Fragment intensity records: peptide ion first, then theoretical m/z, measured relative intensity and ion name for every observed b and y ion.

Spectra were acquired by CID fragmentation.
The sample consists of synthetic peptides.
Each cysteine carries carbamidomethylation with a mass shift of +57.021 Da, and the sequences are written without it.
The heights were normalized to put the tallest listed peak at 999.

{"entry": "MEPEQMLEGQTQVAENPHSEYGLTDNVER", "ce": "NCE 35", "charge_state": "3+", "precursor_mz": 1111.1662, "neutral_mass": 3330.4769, "ms2": [[358.143, 5, "b3"], [403.230, 9, "y3"], [452.230, 2, "y8^2"], [487.186, 25, "b4"], [517.273, 122, "y4"], [598.283, 27, "y10^2"], [615.244, 27, "b5"], [632.300, 27, "y5"], [710.329, 226, "y12^2"], [733.348, 66, "y6"], [746.285, 71, "b6"], [758.855, 301, "y13^2"], [815.876, 186, "y14^2"], [846.432, 16, "y7"], [859.369, 111, "b7"], [880.398, 190, "y15^2"], [903.453, 94, "y8"], [915.916, 529, "y16^2"], [965.451, 232, "y17^2"], [988.411, 184, "b8"], [1029.480, 138, "y18^2"], [1045.433, 44, "b9"], [1066.516, 87, "y9"], [1068.970, 20, "b19^2"], [1080.004, 408, "y19^2"], [1133.491, 47, "b20^2"], [1144.033, 44, "y20^2"], [1172.544, 999, "y21^2"], [1173.491, 361, "b10"], [1195.559, 41, "y10"], [1215.023, 16, "b21^2"], [1237.065, 680, "y22^2"], [1243.534, 21, "b22^2"], [1274.539, 26, "b11"], [1282.591, 78, "y11"], [1293.607, 561, "y23^2"], [1300.076, 46, "b23^2"], [1350.599, 54, "b24^2"], [1359.127, 425, "y24^2"], [1402.598, 42, "b12"], [1408.113, 18, "b25^2"], [1419.650, 17, "y12"], [1423.156, 165, "y25^2"], [1465.134, 9, "b26^2"], [1487.678, 46, "y26^2"], [1501.666, 98, "b13"], [1514.669, 15, "b27^2"], [1516.703, 61, "y13"], [1536.204, 470, "y27^2"], [1572.703, 49, "b14"], [1579.190, 14, "b28^2"], [1600.725, 19, "y28^2"], [1630.746, 32, "y14"], [1701.746, 58, "b15"], [1759.788, 4, "y15"], [1815.789, 44, "b16"], [1830.825, 14, "y16"], [1929.894, 1, "y17"]]}

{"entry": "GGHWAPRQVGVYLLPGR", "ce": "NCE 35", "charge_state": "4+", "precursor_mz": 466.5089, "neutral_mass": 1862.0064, "ms2": [[165.100, 51, "y3^2"], [175.119, 12, "y1"], [221.642, 32, "y4^2"], [232.140, 23, "y2"], [252.109, 3, "b3"], [255.116, 1, "b5^2"], [278.184, 33, "y5^2"], [297.484, 1, "b8^3"], [303.643, 1, "b6^2"], [329.193, 999, "y3"], [330.507, 166, "b9^3"], [349.514, 5, "b10^3"], [359.716, 84, "y6^2"], [409.250, 11, "y7^2"], [419.919, 4, "y11^3"], [436.891, 107, "b12^3"], [438.188, 24, "b4"], [442.277, 192, "y4"], [445.723, 8, "b8^2"], [452.270, 31, "y12^3"], [474.586, 402, "b13^3"], [487.295, 5, "y9^2"], [509.226, 3, "b5"], [512.281, 411, "b14^3"], [523.768, 40, "b10^2"], [537.975, 4, "y14^3"], [544.632, 8, "b15^3"], [551.324, 6, "y10^2"], [555.361, 87, "y5"], [573.302, 188, "b11^2"], [583.662, 8, "y15^3"], [602.669, 7, "y16^3"], [606.278, 6, "b6"], [629.375, 2, "y11^2"], [654.833, 337, "b12^2"], [677.901, 1, "y12^2"], [711.375, 999, "b13^2"], [713.420, 2, "y13^2"], [718.425, 30, "y6"], [762.379, 1, "b7"], [767.917, 135, "b14^2"], [806.460, 1, "y14^2"], [817.493, 1, "y7"], [844.955, 1, "b16^2"], [874.515, 1, "y8"], [890.438, 1, "b8"], [989.506, 1, "b9"], [1145.596, 1, "b11"]]}

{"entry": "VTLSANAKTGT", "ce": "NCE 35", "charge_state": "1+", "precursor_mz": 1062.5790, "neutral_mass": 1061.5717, "ms2": [[314.207, 10, "b3"], [401.239, 6, "b4"], [406.230, 92, "y4"], [472.277, 49, "b5"], [477.267, 74, "y5"], [586.320, 53, "b6"], [591.310, 112, "y6"], [657.357, 254, "b7"], [662.347, 57, "y7"], [749.379, 125, "y8"], [785.452, 219, "b8"], [862.463, 93, "y9"], [886.499, 999, "b9"], [943.521, 424, "b10"], [963.511, 19, "y10"]]}

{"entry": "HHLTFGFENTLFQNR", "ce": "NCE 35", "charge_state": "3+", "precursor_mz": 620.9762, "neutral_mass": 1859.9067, "ms2": [[175.119, 2, "y1"], [209.114, 3, "y3^2"], [245.132, 5, "b4^2"], [275.125, 45, "b2"], [282.648, 13, "y4^2"], [289.162, 75, "y2"], [339.190, 19, "y5^2"], [347.177, 13, "b6^2"], [388.209, 18, "b3"], [389.714, 24, "y6^2"], [417.220, 221, "y3"], [420.711, 139, "b7^2"], [446.735, 48, "y7^2"], [485.233, 310, "b8^2"], [489.257, 26, "b4"], [511.257, 27, "y8^2"], [542.254, 180, "b9^2"], [564.289, 999, "y4"], [584.791, 33, "y9^2"], [592.778, 466, "b10^2"], [613.302, 15, "y10^2"], [636.325, 36, "b5"], [649.320, 619, "b11^2"], [677.373, 297, "y5"], [686.836, 13, "y11^2"], [693.347, 50, "b6"], [722.854, 417, "b12^2"], [737.360, 9, "y12^2"], [778.421, 111, "y6"], [786.883, 141, "b13^2"], [840.415, 85, "b7"], [843.905, 105, "b14^2"], [892.464, 84, "y7"], [969.458, 105, "b8"], [1021.506, 15, "y8"], [1083.501, 62, "b9"], [1168.575, 1, "y9"], [1184.548, 16, "b10"], [1225.596, 1, "y10"], [1297.632, 6, "b11"], [1444.701, 1, "b12"]]}

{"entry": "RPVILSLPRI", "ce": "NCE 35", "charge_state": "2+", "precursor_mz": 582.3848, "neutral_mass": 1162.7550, "ms2": [[254.161, 18, "b2"], [288.203, 6, "y2"], [290.202, 1, "b5^2"], [293.190, 2, "y5^2"], [333.719, 5, "b6^2"], [353.230, 11, "b3"], [385.256, 48, "y3"], [390.261, 3, "b7^2"], [406.274, 1, "y7^2"], [466.314, 21, "b4"], [498.340, 22, "y4"], [504.334, 40, "y9^2"], [516.837, 999, "b9^2"], [585.372, 23, "y5"], [666.430, 49, "b6"], [698.456, 62, "y6"], [779.514, 299, "b7"], [811.540, 62, "y7"], [876.567, 24, "b8"], [910.608, 24, "y8"], [1007.661, 396, "y9"], [1032.668, 4, "b9"]]}

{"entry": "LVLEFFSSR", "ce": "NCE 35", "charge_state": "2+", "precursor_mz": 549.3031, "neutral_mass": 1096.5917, "ms2": [[175.119, 7, "y1"], [213.160, 257, "b2"], [262.151, 39, "y2"], [326.244, 83, "b3"], [349.183, 127, "y3"], [386.685, 1, "y6^2"], [443.227, 223, "y7^2"], [455.286, 147, "b4"], [492.761, 7, "y8^2"], [496.251, 209, "y4"], [602.355, 93, "b5"], [643.320, 344, "y5"], [749.423, 84, "b6"], [772.362, 289, "y6"], [836.455, 33, "b7"], [885.446, 999, "y7"], [923.487, 8, "b8"], [984.515, 18, "y8"]]}

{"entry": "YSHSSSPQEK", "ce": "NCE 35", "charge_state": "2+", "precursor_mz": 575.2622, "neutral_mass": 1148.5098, "ms2": [[251.103, 12, "b2"], [276.155, 20, "y2"], [294.653, 6, "y5^2"], [325.132, 2, "b6^2"], [338.169, 2, "y6^2"], [373.659, 10, "b7^2"], [381.685, 9, "y7^2"], [388.162, 111, "b3"], [404.214, 9, "y3"], [450.215, 999, "y8^2"], [475.194, 72, "b4"], [493.731, 114, "y9^2"], [501.267, 97, "y4"], [588.299, 65, "y5"], [649.258, 35, "b6"], [675.331, 160, "y6"], [746.310, 12, "b7"], [762.363, 324, "y7"], [874.369, 28, "b8"], [899.422, 39, "y8"], [986.454, 9, "y9"], [1003.412, 47, "b9"]]}